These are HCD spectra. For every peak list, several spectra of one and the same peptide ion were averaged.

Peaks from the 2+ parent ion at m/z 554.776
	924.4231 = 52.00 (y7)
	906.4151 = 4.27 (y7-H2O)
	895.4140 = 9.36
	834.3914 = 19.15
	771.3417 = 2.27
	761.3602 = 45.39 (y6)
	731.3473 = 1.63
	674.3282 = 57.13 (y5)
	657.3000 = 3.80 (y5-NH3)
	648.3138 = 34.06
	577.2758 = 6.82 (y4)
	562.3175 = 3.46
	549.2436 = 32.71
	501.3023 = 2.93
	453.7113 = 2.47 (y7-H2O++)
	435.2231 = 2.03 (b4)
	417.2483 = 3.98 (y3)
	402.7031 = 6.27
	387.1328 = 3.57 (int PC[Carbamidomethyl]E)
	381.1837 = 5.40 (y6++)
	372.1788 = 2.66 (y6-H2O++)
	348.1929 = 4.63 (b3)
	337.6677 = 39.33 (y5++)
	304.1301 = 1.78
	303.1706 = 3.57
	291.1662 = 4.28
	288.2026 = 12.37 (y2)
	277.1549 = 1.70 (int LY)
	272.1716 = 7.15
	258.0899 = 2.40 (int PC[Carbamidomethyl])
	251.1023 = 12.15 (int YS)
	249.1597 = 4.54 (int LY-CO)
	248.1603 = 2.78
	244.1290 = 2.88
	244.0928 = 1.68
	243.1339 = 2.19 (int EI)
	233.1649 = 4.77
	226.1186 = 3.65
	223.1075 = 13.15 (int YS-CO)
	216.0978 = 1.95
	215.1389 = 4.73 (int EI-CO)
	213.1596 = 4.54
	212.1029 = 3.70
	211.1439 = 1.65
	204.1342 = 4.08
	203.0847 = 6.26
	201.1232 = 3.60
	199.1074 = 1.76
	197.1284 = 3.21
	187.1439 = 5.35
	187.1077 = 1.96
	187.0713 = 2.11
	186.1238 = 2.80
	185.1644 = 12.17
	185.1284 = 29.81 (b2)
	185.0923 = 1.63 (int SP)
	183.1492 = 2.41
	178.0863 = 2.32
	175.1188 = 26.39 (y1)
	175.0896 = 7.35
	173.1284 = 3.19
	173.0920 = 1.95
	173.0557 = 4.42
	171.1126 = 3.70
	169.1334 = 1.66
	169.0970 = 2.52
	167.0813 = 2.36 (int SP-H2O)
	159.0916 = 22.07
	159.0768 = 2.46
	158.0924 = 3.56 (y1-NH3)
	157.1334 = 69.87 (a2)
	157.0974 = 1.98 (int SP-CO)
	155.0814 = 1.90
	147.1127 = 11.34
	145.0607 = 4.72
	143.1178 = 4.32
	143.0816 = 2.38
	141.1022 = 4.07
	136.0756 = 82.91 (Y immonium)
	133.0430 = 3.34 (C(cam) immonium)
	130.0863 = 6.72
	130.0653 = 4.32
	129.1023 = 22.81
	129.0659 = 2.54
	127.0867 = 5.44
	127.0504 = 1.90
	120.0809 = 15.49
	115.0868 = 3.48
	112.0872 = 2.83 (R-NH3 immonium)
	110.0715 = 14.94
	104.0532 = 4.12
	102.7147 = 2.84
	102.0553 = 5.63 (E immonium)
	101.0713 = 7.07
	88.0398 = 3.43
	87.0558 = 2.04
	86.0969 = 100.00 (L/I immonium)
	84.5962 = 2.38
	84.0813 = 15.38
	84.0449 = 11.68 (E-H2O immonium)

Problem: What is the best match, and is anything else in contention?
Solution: ALYSPC[Carbamidomethyl]EIR
Certainty: 99%
Other candidates: n/a

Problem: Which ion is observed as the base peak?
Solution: m/z 86.0969 represents L/I immonium, namely the immonium ion of leucine or isoleucine.

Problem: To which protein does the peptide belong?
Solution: Adenylate cyclase (cyaA, P00936), residues 542 to 550.